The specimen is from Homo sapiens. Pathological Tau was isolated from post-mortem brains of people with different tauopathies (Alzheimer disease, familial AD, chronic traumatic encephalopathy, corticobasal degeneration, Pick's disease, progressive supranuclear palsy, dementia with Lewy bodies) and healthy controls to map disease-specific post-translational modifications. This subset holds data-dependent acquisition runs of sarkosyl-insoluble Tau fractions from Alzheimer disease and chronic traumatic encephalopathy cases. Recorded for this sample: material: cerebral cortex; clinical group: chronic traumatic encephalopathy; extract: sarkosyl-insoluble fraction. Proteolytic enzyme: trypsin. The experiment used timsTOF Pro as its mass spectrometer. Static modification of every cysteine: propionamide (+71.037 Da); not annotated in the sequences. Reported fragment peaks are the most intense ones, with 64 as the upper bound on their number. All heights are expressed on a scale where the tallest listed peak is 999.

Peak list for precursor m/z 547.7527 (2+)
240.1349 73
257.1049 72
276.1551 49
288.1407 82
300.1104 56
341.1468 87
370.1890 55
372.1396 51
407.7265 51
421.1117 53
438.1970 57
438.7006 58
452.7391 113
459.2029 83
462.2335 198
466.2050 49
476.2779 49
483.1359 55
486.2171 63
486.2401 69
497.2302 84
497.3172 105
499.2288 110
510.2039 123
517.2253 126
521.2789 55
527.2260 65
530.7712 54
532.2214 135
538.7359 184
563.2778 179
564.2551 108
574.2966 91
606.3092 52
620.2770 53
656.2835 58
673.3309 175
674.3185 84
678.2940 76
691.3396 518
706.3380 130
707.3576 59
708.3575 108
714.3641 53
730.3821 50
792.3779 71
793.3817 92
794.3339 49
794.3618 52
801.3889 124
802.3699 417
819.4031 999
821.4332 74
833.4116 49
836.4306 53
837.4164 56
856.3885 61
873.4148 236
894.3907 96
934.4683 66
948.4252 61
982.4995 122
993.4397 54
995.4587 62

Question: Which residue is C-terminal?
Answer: Residue: lysine (K).

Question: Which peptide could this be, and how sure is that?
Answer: {"TCQQTWEK": "99%"}

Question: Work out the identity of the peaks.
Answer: 276.1551: y2 | 462.2335: y3 | 497.2302: y7^2 | 532.2214: b4 | 538.7359: precursor-H2O^2 | 563.2778: y4 | 673.3309: y5-H2O | 674.3185: y5-NH3 | 691.3396: y5 | 801.3889: y6-H2O | 802.3699: y6-NH3 | 819.4031: y6 | 993.4397: y7